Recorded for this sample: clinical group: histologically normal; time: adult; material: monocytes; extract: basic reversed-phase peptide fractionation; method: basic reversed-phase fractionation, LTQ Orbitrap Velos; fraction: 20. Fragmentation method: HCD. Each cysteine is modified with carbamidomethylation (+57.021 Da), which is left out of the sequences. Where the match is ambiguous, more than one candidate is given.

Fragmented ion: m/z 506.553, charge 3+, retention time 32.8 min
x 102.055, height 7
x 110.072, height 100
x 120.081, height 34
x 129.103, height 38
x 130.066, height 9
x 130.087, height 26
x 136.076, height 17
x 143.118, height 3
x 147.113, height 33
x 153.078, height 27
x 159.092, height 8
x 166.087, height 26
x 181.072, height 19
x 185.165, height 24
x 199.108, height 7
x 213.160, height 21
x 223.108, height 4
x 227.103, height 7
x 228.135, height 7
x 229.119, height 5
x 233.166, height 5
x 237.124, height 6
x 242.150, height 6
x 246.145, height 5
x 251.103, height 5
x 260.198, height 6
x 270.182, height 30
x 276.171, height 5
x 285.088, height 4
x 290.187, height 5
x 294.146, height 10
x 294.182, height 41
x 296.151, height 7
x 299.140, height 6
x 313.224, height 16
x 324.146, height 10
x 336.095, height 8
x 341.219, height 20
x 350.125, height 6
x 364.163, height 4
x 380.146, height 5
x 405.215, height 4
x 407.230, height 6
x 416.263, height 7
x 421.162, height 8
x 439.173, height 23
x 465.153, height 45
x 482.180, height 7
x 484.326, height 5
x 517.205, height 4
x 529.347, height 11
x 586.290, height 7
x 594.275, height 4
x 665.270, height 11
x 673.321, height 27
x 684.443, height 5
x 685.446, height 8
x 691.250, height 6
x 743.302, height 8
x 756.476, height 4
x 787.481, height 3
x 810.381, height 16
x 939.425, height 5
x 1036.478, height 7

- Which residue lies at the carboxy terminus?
  The residue is lysine (K).

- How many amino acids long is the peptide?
  11 amino acid residues.

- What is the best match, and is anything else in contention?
  #1 (+43.01)-HWDPEHSYEFK (confident)

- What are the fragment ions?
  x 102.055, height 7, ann imm E
x 110.072, height 100, ann imm H
x 120.081, height 34, ann imm F
x 129.103, height 38, ann y1-H2O+
x 130.066, height 9, ann n/a
x 130.087, height 26, ann y1-NH3+
x 136.076, height 17, ann imm Y
x 143.118, height 3, ann n/a
x 147.113, height 33, ann y1+
x 153.078, height 27, ann a1+
x 159.092, height 8, ann imm W
x 166.087, height 26, ann n/a
x 181.072, height 19, ann b1+
x 185.165, height 24, ann n/a
x 199.108, height 7, ann internal-PE-CO
x 213.160, height 21, ann n/a
x 223.108, height 4, ann internal-SY-CO
x 227.103, height 7, ann internal-PE
x 228.135, height 7, ann n/a
x 229.119, height 5, ann n/a
x 233.166, height 5, ann n/a
x 237.124, height 6, ann n/a
x 242.150, height 6, ann n/a
x 246.145, height 5, ann n/a
x 251.103, height 5, ann internal-SY
x 260.198, height 6, ann n/a
x 270.182, height 30, ann n/a
x 276.171, height 5, ann y2-H2O+
x 285.088, height 4, ann n/a
x 290.187, height 5, ann n/a
x 294.146, height 10, ann n/a
x 294.182, height 41, ann y2+
x 296.151, height 7, ann n/a
x 299.140, height 6, ann n/a
x 313.224, height 16, ann n/a
x 324.146, height 10, ann n/a
x 336.095, height 8, ann n/a
x 341.219, height 20, ann n/a
x 350.125, height 6, ann n/a
x 364.163, height 4, ann internal-PEH
x 380.146, height 5, ann internal-SYE
x 405.215, height 4, ann y3-H2O+
x 407.230, height 6, ann n/a
x 416.263, height 7, ann n/a
x 421.162, height 8, ann n/a
x 439.173, height 23, ann n/a
x 465.153, height 45, ann n/a
x 482.180, height 7, ann b3+
x 484.326, height 5, ann n/a
x 517.205, height 4, ann internal-EHSY
x 529.347, height 11, ann n/a
x 586.290, height 7, ann y4+
x 594.275, height 4, ann n/a
x 665.270, height 11, ann n/a
x 673.321, height 27, ann y5+
x 684.443, height 5, ann n/a
x 685.446, height 8, ann n/a
x 691.250, height 6, ann n/a
x 743.302, height 8, ann internal-PEHSYE
x 756.476, height 4, ann n/a
x 787.481, height 3, ann n/a
x 810.381, height 16, ann y6+
x 939.425, height 5, ann y7+
x 1036.478, height 7, ann y8+

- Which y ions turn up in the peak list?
  y1, y2, y4, y5, y6, y7 and y8.